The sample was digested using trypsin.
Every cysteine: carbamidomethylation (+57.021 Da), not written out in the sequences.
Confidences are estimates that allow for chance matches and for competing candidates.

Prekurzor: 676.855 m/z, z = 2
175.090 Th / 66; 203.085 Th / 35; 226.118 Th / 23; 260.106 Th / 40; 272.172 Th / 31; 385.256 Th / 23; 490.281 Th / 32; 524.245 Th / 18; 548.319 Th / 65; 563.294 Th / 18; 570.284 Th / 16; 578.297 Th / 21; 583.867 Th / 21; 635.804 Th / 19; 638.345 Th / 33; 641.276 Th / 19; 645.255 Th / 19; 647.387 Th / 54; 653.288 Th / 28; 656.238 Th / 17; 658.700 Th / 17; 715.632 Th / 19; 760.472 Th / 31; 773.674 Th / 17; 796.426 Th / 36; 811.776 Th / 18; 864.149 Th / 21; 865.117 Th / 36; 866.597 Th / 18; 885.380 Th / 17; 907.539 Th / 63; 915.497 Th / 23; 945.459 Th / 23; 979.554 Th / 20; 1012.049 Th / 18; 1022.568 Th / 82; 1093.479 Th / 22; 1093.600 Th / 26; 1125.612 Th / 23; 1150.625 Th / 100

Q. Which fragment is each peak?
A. 272.17 y2, 385.26 y3, 548.32 y4, 647.39 y5, 760.47 y6, 907.54 y7, 1022.57 y8, 1093.60 y9, 1150.63 y10, 203.09 b2, 260.11 b3, 175.09 a2

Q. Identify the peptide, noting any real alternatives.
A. AMGADFLVYLPR
Match confidence: 0.99

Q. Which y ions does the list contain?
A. y2, y3, y4, y5, y6, y7, y8, y9 and y10.

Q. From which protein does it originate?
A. HEAT repeat-containing protein (TGME49_229180, A0A125YUH4), residues 713 to 724.